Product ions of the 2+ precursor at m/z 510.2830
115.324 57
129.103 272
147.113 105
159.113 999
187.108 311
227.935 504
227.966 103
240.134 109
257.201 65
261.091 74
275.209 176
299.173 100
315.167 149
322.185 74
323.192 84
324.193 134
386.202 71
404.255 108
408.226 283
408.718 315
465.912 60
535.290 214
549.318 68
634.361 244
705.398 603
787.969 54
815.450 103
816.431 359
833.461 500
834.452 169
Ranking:
#1 SVQAVMEKK	secure
PTMs: none
Matched intensity: 77%
Cleavages seen: 7 of 8
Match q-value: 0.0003
Precursor neutral mass: 1018.551 Da
Annotated peaks:
a2+	159.113
y6+	705.398
y7+	833.461
y7-NH3+	816.431
y7-NH3++	408.718
b2+	187.108
y7-H2O++	408.226
y1-H2O+	129.103
y5+	634.361
y4+	535.290
y2+	275.209
b3+	315.167
y3+	404.255
y1+	147.113
y7-H2O+	815.450
int(VQA)	299.173
int(ME)	261.091
b4+	386.202

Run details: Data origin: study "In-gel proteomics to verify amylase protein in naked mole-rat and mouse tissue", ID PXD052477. Species listed for the study: Mus musculus and Heterocephalus glaber. Sample conditions: extract: in-gel tryptic digest. The protein sample was treated with trypsin for digestion. Instrument used: Orbitrap Exploris 480. Fragmentation used: HCD.